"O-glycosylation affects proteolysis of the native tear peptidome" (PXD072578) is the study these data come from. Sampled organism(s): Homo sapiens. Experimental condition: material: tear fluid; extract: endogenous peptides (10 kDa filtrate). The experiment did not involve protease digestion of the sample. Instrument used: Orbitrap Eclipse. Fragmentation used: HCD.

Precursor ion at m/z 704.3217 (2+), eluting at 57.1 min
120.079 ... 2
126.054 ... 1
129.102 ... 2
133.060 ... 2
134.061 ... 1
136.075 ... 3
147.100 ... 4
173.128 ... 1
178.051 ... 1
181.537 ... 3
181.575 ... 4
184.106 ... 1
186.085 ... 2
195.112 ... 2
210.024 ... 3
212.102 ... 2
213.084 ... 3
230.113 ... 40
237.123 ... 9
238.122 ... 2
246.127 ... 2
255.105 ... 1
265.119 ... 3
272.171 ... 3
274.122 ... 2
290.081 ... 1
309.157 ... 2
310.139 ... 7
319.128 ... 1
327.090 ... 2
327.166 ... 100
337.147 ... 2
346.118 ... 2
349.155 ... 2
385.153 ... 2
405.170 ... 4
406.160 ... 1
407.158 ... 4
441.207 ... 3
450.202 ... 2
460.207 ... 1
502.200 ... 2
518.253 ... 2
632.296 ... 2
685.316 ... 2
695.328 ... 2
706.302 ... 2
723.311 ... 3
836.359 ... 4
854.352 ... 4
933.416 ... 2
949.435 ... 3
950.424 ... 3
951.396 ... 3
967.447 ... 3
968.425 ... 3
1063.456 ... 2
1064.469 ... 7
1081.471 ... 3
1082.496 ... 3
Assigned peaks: 133.06 y1 | 230.11 y2 | 327.17 y3 | 441.21 y4 | 265.12 b2 | 450.20 b4 | 723.31 b6 | 854.35 b7 | 967.45 b8 | 1081.47 b9 | 212.10 y2-H2O | 213.08 y2-NH3 | 309.16 y3-H2O | 310.14 y3-NH3 | 949.44 b8-H2O | 950.42 b8-NH3 | 1063.46 b9-H2O | 1064.47 b9-NH3 | 237.12 a2 | 695.33 precursor-H2O++ | 186.09 internal GQ | 195.11 internal PP | 246.13 internal C[Carbamidomethyl]L-CO | 274.12 internal C[Carbamidomethyl]L | 346.12 internal GQC[Carbamidomethyl] | 136.08 immonium Y
Candidates, best first:
1) TYGQC[Carbamidomethyl]LMLNPPN (0.99)
PTMs: carbamidomethylation on C5
Elemental formula: C60H94N16O19S2
Theoretical neutral mass: 1406.6323 Da
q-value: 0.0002
Protein match: Antileukoproteinase (SLPI, P03973)